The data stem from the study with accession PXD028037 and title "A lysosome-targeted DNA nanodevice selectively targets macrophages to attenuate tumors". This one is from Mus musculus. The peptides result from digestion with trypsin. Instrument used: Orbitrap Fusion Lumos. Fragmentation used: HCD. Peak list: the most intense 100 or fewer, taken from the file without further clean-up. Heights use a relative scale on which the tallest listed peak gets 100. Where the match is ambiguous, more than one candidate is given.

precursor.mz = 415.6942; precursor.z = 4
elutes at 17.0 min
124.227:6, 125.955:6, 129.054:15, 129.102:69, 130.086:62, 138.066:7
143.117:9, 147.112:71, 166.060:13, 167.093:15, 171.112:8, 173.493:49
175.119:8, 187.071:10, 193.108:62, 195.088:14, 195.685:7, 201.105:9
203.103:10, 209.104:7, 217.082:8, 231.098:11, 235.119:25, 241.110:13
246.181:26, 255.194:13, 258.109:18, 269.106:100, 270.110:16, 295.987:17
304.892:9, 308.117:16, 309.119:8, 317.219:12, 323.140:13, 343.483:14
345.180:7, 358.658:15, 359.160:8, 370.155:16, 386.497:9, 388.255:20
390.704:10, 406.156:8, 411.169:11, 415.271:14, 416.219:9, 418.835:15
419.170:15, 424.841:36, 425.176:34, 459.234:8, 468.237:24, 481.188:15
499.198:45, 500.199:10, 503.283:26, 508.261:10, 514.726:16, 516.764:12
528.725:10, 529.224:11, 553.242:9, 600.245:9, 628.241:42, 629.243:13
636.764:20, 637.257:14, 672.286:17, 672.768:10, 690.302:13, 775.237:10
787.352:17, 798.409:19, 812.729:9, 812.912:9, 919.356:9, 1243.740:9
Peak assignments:
b2: 269.106
y1: 147.112
y1-H2O: 129.102
y1-NH3: 130.086
b4: 499.198
b5: 628.241
b11+++: 424.841
internal HTDA: 425.176
y5: 503.283
y2: 246.181
internal PH: 235.119
y9++: 468.237
y4: 388.255
b11++: 636.764
y8: 798.409
internal DAA: 258.109
b3: 370.155
b2 13C: 270.110
internal HG-CO: 167.093
b4-H2O: 481.188
internal HG: 195.088
a2: 241.110
b5 13C: 629.243
y3: 317.219
y10++: 516.764
internal TE: 231.098
b9++ 13C: 529.224
internal DA: 187.071
internal TE-CO: 203.103
y8-H2O++: 390.704
b4 13C: 500.199
b9++: 528.725
a5: 600.245
b10+++: 386.497
internal AV-CO: 143.117
y9-H2O++: 459.234
internal AV: 171.112
internal TD: 217.082
Sequence: HMTEEPHGHTDAAVK (0.99)
Monoisotopic mass: 1658.7471 Da
Error: +0.4 ppm
Intensity explained: 62%
Backbone bonds with an ion: 12 of 14
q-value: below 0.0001
Measured neutral mass: 1658.748 Da
Order not fixed by the main ion series: H1-M2, G8-H9